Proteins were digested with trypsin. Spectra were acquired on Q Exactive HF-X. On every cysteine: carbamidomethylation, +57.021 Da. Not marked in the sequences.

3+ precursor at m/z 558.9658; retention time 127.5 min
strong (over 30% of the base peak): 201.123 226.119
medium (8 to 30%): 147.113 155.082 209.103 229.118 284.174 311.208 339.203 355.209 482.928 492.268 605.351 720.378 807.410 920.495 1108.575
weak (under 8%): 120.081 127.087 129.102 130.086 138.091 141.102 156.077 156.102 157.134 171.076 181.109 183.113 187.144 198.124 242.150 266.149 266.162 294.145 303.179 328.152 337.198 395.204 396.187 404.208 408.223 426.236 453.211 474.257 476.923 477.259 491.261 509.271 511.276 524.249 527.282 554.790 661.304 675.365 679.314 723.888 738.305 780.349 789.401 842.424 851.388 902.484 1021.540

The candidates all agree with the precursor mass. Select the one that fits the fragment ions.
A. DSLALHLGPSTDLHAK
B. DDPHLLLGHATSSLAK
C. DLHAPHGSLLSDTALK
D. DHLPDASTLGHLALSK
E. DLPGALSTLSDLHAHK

Best fit: E
b and y ion matches: 2 for A, 1 for B, 3 for C, 1 for D and 17 for E.

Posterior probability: 0.99
Matched peaks: PG-CO internal 127.087 | y1-H2O 129.102 | y1-NH3 130.086 | y1 147.113 | PG internal 155.082 | HA-CO internal 181.109 | a2 201.123 | HA internal 209.103 | PGA internal 226.119 | b2 229.118 | GAL internal 242.150 | y2-H2O 266.162 | y2 284.174 | y5²⁺ 303.179 | y3-H2O 337.198 | LPGA internal 339.203 | y3 355.209 | y7-H2O²⁺ 395.204 | y7²⁺ 404.208 | PGALS internal 426.236 | SDLH internal 453.211 | y4-H2O 474.257 | y14³⁺ 482.928 | y4 492.268 | y9²⁺ 511.276 | PGALST internal 527.282 | y10²⁺ 554.790 | y5 605.351 | y13²⁺ 675.365 | y6 720.378 | y14²⁺ 723.888 | y7-H2O 789.401 | y7 807.410 | y8-H2O 902.484 | y8 920.495 | y9 1021.540 | y10 1108.575